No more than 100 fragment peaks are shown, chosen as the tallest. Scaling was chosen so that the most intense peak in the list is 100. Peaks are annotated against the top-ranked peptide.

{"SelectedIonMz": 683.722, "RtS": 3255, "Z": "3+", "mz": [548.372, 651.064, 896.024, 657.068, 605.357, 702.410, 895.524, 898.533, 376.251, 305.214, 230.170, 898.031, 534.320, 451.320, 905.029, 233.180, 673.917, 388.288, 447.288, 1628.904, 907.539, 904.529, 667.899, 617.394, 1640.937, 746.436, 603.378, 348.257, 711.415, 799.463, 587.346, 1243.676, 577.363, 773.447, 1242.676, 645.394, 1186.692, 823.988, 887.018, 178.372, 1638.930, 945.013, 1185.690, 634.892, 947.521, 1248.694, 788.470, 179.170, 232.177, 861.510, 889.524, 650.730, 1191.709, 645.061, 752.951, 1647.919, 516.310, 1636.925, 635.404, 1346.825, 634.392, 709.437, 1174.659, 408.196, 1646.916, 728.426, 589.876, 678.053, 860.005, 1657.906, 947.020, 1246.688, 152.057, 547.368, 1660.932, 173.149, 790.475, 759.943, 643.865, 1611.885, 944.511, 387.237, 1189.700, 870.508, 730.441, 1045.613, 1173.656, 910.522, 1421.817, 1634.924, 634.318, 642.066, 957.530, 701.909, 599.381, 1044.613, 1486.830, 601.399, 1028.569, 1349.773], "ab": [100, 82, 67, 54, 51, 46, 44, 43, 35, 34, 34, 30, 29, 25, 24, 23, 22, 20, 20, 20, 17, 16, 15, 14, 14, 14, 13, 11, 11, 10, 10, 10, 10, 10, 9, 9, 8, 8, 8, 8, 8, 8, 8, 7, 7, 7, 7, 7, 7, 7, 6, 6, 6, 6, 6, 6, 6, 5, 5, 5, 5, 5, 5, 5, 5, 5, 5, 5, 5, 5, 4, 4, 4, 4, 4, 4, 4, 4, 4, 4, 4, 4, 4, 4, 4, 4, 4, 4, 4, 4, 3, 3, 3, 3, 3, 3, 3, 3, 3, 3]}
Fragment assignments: 451.32 = y1 +K[TMTpro], 548.37 = y2 +P, 376.25 = b1 +[TMTpro]-A, 447.29 = b2 +A, 534.32 = b3 +S, 605.36 = b4 +A, 702.41 = b5 +P, 773.45 = b6 +A, 603.38 = b7++ +K[TMTpro], 667.90 = b8++ +E, 617.39 = y3-H3PO4, 746.44 = y4-H3PO4, 589.88 = y5-H3PO4++, 1346.83 = y7-H3PO4, 673.92 = y7-H3PO4++, 709.44 = y8-H3PO4++, 752.95 = y9-H3PO4++, 788.47 = y10-H3PO4++, 516.31 = b3-H2O, 587.35 = b4-H2O, 348.26 = a1, 577.36 = a4, 651.06 = p-H3PO4+++, 678.05 = p-NH3+++, 601.40 = PAK[TMTpro] internal, 730.44 = PAK[TMTpro]E internal, 305.21 = tag ion
Proposed sequence: [TMTpro]-AASAPAK[TMTpro]ES[Phospho]PK[TMTpro]
Est. probability: 99%
Modified residues: a TMTpro tag on the N-terminus, a TMTpro tag on K7, phosphorylation on S9 and a TMTpro tag on K11 | Chemical formula: C69[13C]21H153N16[15N]6O28P | Calculated mass: 2048.1489 Da | Cleavages seen: 10 of 10 | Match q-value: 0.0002 | Species: Mus musculus | Observed mass: 2048.144 Da | Residues whose order the peaks leave open: none

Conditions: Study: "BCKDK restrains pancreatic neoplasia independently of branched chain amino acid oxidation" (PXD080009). The analysed material came from Mus musculus. Pancreas ground under liquid nitrogen, lysed with SDC, S-trap tryptic digestion, TMTpro 16-plex labelling, Fe-NTA phosphopeptide enrichment, nanoLC Orbitrap Fusion Lumos with FAIMS, DDA hrMS2. Sample details: material: pancreas tissue; extract: phosphopeptide enrichment (Fe-NTA). Proteins were subjected to digestion with trypsin. Tandem mass spectra were obtained on Orbitrap Fusion Lumos by means of HCD fragmentation.